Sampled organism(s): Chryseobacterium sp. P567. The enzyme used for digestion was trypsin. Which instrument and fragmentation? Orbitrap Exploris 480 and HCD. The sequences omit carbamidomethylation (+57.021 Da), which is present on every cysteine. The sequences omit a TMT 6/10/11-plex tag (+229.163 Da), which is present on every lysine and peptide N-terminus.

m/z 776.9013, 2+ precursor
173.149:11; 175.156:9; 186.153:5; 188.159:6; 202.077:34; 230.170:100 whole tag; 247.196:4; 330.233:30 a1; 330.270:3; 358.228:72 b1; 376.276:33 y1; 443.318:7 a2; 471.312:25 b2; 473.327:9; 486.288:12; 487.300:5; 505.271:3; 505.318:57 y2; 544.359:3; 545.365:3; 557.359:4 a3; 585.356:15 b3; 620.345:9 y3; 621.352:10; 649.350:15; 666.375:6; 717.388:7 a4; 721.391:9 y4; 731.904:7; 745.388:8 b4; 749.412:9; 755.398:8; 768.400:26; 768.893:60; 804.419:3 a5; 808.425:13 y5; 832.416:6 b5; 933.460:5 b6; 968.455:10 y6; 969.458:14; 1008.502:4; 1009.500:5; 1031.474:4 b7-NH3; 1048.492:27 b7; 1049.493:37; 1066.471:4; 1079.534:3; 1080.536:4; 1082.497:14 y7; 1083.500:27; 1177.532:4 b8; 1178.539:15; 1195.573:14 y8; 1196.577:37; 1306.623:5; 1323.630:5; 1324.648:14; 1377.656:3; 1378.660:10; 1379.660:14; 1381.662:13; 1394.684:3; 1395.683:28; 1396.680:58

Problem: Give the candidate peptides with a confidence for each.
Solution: {"QLNCSTDEK": "90%"}

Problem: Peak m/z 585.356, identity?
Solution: What appears at m/z 585.356 is b3, namely the first 3 residues (QLN), charge 1+.

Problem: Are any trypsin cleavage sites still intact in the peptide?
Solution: No, none.

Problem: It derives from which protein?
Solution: Phosphohistidine phosphatase (EU348_14085, A0A411DPG1, Chryseobacterium indologenes), residues 70 to 78.

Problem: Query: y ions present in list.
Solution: y1, y2, y3, y4, y5, y6, y7 and y8.